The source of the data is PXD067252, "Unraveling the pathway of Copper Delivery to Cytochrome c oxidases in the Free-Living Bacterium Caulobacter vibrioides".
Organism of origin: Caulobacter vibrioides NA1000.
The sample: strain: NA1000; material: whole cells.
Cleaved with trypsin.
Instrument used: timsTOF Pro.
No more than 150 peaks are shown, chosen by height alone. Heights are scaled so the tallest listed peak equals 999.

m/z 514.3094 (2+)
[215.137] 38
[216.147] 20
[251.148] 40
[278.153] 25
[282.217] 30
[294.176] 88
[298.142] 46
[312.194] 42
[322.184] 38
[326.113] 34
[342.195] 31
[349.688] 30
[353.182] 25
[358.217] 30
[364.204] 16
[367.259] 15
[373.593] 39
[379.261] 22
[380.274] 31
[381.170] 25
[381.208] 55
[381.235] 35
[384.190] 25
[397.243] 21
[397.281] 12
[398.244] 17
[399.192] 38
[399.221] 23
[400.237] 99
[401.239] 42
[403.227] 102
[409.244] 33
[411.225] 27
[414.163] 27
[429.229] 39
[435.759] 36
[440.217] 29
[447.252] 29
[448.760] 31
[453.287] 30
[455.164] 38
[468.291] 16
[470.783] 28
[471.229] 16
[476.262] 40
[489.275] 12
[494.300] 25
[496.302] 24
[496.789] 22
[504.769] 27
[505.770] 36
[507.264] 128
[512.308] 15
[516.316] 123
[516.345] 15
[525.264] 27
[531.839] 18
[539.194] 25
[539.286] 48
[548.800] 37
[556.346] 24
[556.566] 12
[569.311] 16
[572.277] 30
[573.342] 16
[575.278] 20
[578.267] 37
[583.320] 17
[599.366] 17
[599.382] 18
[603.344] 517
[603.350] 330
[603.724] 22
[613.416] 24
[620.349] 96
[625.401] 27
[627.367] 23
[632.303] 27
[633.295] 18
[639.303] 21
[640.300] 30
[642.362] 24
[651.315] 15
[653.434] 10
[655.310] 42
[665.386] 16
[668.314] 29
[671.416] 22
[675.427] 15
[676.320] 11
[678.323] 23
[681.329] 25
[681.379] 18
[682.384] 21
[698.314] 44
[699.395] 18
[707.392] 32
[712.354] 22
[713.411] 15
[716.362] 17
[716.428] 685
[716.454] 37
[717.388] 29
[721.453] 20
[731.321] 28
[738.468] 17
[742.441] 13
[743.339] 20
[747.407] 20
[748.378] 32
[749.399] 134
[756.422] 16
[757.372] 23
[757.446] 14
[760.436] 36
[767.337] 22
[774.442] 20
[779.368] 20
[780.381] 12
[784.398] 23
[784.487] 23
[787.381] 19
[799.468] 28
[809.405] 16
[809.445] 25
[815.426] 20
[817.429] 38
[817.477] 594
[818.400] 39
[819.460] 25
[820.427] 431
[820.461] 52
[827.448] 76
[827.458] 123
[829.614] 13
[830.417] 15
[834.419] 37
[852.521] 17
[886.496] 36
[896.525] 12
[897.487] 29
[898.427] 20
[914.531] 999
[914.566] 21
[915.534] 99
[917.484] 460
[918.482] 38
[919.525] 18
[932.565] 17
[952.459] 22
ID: LPTLSILDR
Est. probability: 99%
Runners-up: nothing close
Elemental formula: C46H82N12O14
Calculated monoisotopic mass: 1026.6073 Da
Matched intensity: 43%
Bond coverage: 7 of 8
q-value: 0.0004
Taxon: Caulobacter vibrioides
Precursor neutral mass: 1026.604 Da
Cleavage: one end was not made by the enzyme
Stretches of unproven order: D8-R9
Assigned peaks: 914.531 = y8, 716.428 = y6, 817.477 = y7, 603.344 = y5, 516.316 = y4, 403.227 = y3, 400.237 = y7-H2O^2, 915.534 = y8 isotope, 294.176 = b3-H2O, 312.194 = b3, 215.137 = internal-TL, 409.244 = y7^2, 448.760 = y8-H2O^2, 799.468 = y7-H2O, 625.401 = b6, 494.300 = b5-H2O, 399.221 = internal-PTLS, 699.395 = y6-NH3, 738.468 = b7, 512.308 = b5, 896.525 = y8-H2O